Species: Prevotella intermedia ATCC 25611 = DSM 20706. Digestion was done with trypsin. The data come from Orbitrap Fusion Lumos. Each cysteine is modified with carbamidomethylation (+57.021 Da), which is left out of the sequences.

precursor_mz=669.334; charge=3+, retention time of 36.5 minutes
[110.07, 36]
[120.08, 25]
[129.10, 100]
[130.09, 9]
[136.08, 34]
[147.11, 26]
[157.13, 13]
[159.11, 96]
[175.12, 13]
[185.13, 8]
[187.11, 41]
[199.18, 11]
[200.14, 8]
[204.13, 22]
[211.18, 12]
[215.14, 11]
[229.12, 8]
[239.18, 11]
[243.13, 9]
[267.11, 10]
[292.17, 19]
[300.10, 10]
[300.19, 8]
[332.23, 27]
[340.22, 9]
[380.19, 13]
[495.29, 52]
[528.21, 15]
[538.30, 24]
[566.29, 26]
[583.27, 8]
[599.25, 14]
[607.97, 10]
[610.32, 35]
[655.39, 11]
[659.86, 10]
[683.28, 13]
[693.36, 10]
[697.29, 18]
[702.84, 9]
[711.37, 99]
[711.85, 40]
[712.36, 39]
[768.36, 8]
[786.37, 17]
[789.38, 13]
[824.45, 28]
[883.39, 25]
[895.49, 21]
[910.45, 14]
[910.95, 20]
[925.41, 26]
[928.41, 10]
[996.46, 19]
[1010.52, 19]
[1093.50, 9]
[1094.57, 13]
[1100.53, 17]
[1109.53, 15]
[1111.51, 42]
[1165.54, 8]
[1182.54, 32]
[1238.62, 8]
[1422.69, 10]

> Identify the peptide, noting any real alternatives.
SVIEHW(+15.99)DLDALTDYKGK
Reliability: high, 90%

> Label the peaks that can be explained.
imm. H (110.07); y(1)-H2O (129.10); y(1)-NH3 (130.09); imm. Y (136.08); y(1) (147.11); internal AL-CO (157.13); a(2) (159.11); internal AL (185.13); b(2) (187.11); y(2) (204.13); internal LT (215.14); internal DL (229.12); internal IE (243.13); internal EH (267.11); internal YK (292.17); b(3) (300.19); y(3) (332.23); internal IEH (380.19); y(4) (495.29); a(5) (538.30); b(5) (566.29); y(5) (610.32); y(6)-H2O (693.36); y(6) (711.37); y(12)-H2O²⁺ (711.85); b(6) (768.36); y(13)²⁺ (789.38); y(7) (824.45); b(7) (883.39); y(8) (895.49); y(15)²⁺ (910.45); y(15)²⁺ iso1 (910.95); y(9) (1010.52); b(9)-H2O (1093.50); b(9) (1111.51); b(10) (1182.54); y(11) (1238.62); y(12)-H2O (1422.69)